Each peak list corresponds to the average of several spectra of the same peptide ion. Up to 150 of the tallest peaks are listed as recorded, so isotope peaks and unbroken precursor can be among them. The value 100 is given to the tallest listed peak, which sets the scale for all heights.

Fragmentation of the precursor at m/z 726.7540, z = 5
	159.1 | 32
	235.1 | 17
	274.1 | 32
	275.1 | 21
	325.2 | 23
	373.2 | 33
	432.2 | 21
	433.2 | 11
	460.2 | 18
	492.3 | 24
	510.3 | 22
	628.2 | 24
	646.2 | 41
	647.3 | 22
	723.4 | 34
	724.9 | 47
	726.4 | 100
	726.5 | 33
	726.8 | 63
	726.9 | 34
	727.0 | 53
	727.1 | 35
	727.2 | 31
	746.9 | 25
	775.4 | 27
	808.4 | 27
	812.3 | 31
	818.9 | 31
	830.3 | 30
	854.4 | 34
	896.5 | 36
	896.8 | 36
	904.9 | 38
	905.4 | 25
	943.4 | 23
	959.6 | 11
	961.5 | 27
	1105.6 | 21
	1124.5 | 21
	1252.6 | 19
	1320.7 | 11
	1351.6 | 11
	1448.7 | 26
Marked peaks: b3+ at 274.1, y3+ at 373.2, b4+ at 460.2, y4+ at 510.3, b6-H2O+ at 628.2, b6+ at 646.2, y5+ at 647.3, p-H2O^5 at 723.4, y6+ at 775.4, b8-H2O+ at 812.3, y13++ at 818.9, b8+ at 830.3, y14++ at 854.4, y23+++ at 896.8, y15++ at 904.9, b9+ at 943.4, y7+ at 961.5, y8+ at 1124.5, y9+ at 1252.6, y10+ at 1351.6, y11+ at 1448.7
ID: TGDWGEPSITLRPPNEATASTPVQYWQHHPEK
Match probability: 99%
Calculated monoisotopic mass: 3628.7335 Da | Intensity explained: 45% | Backbone bonds with an ion: 17 of 31 | Protein: Ankyrin repeat and sterile alpha motif domain-containing protein 1B (Anks1b, P0C6S7)

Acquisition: Sample species: Rattus norvegicus. Peptide fragmentation: CID. Fragments were measured at unit resolution, so match them within 0.5 m/z.